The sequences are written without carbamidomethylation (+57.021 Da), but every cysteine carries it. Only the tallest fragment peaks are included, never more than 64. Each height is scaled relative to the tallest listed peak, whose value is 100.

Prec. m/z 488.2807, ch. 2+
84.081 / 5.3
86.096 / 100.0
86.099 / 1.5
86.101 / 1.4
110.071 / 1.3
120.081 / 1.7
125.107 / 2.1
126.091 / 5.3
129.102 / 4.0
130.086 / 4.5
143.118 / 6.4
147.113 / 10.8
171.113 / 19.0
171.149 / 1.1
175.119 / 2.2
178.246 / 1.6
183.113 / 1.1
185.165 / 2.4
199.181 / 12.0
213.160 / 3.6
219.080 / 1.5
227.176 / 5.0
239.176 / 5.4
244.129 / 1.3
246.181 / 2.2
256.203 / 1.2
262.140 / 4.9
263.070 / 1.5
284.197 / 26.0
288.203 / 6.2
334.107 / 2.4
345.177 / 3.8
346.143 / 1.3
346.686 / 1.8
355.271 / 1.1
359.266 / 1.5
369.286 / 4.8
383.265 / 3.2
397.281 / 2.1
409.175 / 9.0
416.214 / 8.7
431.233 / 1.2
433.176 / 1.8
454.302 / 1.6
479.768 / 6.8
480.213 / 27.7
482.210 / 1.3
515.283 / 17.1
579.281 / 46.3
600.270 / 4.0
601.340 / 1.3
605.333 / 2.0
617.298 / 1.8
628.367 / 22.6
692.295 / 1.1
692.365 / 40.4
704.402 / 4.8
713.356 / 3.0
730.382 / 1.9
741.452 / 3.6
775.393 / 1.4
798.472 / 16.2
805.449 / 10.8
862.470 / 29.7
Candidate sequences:
1. IGIIVAM(+15.99)DK (confidence 99%)
Chemical formula: C43H78N10O13S; Share of listed intensity explained: 88%
Fragment matches:
86.096,L/I immonium
579.281,y5
692.365,y6
862.470,y8
480.213,y4
284.197,b3
628.367,y6-CH4SO
171.113,b2
515.283,y5-CH4SO
798.472,y8-CH4SO
199.181,internal II-CO
805.449,y7
147.113,y1
409.175,y3
416.214,y4-CH4SO
479.768,precursor-NH3 2+
143.118,a2
84.081,K-NH3 immonium
227.176,internal II
262.140,y2
369.286,a4
130.086,y1-NH3
129.102,y1-H2O
345.177,y3-CH4SO
213.160,internal IV
741.452,y7-CH4SO
383.265,internal GIIV
185.165,internal IV-CO
334.107,internal AM(+15.99)D
397.281,b4
433.176,internal VAM(+15.99)D
346.686,y6 2+
219.080,internal AM(+15.99)
263.070,internal M(+15.99)D
244.129,y2-H2O
256.203,a3
431.233,internal IVAM(+15.99)

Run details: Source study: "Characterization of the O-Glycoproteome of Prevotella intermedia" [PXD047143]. The sample material stems from Prevotella intermedia ATCC 25611 = DSM 20706. Sample conditions: strain: ATCC 25611. Enzyme: trypsin. How were the spectra acquired? On Orbitrap Fusion Lumos, using HCD.